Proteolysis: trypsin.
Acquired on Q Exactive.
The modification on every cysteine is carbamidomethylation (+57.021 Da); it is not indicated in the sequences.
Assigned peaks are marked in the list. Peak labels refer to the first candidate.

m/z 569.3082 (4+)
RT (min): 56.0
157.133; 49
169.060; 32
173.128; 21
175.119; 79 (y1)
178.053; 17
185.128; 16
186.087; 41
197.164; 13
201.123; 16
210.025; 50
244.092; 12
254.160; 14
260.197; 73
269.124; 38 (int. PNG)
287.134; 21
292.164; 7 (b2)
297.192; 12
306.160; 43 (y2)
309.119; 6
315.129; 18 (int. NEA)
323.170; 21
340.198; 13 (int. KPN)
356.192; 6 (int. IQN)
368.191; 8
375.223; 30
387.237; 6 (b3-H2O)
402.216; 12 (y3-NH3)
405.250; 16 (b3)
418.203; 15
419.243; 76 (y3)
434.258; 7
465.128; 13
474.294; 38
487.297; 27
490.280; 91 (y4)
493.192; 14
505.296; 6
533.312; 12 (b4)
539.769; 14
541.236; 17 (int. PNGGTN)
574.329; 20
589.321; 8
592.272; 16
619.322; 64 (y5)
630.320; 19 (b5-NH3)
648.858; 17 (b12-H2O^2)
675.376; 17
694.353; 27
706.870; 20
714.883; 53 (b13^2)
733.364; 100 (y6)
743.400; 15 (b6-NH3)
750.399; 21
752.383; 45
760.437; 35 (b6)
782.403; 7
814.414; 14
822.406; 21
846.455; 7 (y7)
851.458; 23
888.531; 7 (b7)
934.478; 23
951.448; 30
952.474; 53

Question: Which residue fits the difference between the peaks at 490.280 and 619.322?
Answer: Difference 129.042, in line with glutamate (E) (residue mass 129.043).

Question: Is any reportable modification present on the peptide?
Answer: The answer is no.

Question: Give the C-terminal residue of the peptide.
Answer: R, that is, arginine.

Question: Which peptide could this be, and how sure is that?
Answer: KYIQNIKPNGGTNINEALMR
Probability correct: 99%

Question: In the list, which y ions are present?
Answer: y1, y2, y3, y4, y5, y6 and y7.

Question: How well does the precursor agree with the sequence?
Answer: The calculated m/z is 569.3060, so the error is +3.8 ppm.

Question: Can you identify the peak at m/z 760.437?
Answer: Peak m/z 760.437 -> b6: the first 6 residues (KYIQNI), charge 1+.